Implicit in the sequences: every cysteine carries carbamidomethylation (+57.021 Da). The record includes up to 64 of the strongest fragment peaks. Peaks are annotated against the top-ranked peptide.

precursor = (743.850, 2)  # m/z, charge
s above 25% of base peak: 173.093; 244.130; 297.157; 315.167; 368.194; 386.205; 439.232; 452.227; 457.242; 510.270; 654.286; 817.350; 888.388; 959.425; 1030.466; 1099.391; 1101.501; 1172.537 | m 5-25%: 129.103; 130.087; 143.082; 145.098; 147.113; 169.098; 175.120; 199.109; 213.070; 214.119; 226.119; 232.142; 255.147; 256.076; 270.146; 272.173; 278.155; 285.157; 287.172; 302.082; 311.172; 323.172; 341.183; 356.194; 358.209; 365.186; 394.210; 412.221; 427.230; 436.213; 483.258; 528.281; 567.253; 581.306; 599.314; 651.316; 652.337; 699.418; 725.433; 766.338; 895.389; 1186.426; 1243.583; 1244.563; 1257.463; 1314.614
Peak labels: 175.120 y1+, 232.142 y2+, 452.227 y4+, 567.253 y5+, 654.286 y6+, 817.350 y7+, 888.388 y8+, 959.425 y9+, 1030.466 y10+, 1101.501 y11+, 1172.537 y12+, 1243.583 y13+, 1314.614 y14+, 173.093 b2+, 244.130 b3+, 315.167 b4+, 386.205 b5+, 457.242 b6+, 528.281 b7+, 599.314 b8+, 226.119 b3-H2O+, 297.157 b4-H2O+, 368.194 b5-H2O+, 439.232 b6-H2O+, 510.270 b7-H2O+, 581.306 b8-H2O+, 145.098 a2+, 287.172 a4+, 358.209 a5+, 143.082 int. AA, 214.119 int. AAA, 285.157 int. AAAA
Possible peptides:
1. TAAAAAAAAYSDGYGR [0.99]
Chemical formula: C63H95N19O23 | Intensity explained: 75% | Backbone bonds with an ion: 13 of 15 | Source protein: RNA binding protein fox-1 homolog 2 (RBFOX2, O43251) | Position in protein: 340-355 | Protein's organism: Homo sapiens | Residues whose order the peaks leave open: T1-A2, G13-Y14

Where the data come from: The sample was taken from Homo sapiens. The peptide ions were fragmented by HCD.